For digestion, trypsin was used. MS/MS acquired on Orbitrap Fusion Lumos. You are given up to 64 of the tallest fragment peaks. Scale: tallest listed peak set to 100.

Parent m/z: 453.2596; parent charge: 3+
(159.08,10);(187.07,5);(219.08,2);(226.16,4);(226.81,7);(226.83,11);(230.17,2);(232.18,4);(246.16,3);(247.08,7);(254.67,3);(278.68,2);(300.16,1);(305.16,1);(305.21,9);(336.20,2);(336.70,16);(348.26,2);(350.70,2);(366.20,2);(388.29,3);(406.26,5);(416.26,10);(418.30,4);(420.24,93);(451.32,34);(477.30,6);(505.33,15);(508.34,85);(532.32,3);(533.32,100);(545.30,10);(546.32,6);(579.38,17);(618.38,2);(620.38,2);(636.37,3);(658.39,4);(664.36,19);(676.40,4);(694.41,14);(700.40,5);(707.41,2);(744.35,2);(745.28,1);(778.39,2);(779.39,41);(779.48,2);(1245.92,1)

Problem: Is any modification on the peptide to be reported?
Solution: Yes, report a TMTpro tag on the N-terminus and a TMTpro tag on K7.

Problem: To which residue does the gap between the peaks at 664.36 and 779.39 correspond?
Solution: Subtraction gives 115.03, which matches the residue mass of aspartate (D) (115.03).

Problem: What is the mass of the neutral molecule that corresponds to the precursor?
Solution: 1356.757 Da, where the mass equals 3 times (m/z − 1.00728).

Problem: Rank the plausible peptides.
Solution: [TMTpro]-DIMDAGK[TMTpro] (confident)

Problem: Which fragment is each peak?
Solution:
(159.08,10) [internal DA-CO];(187.07,5) [internal DA];(219.08,2) [internal MD-CO];(226.16,4) [y1++];(226.81,7) [unassigned];(226.83,11) [unassigned];(230.17,2) [unassigned];(232.18,4) [unassigned];(246.16,3) [unassigned];(247.08,7) [internal MD];(254.67,3) [y2++];(278.68,2) [unassigned];(300.16,1) [unassigned];(305.16,1) [unassigned];(305.21,9) [tag ion];(336.20,2) [unassigned];(336.70,16) [unassigned];(348.26,2) [unassigned];(350.70,2) [unassigned];(366.20,2) [unassigned];(388.29,3) [unassigned];(406.26,5) [unassigned];(416.26,10) [unassigned];(418.30,4) [unassigned];(420.24,93) [b1];(451.32,34) [y1];(477.30,6) [unassigned];(505.33,15) [a2];(508.34,85) [y2];(532.32,3) [unassigned];(533.32,100) [b2];(545.30,10) [unassigned];(546.32,6) [unassigned];(579.38,17) [y3];(618.38,2) [unassigned];(620.38,2) [unassigned];(636.37,3) [a3];(658.39,4) [unassigned];(664.36,19) [b3];(676.40,4) [y4-H2O];(694.41,14) [y4];(700.40,5) [unassigned];(707.41,2) [unassigned];(744.35,2) [unassigned];(745.28,1) [unassigned];(778.39,2) [unassigned];(779.39,41) [b4];(779.48,2) [unassigned];(1245.92,1) [unassigned]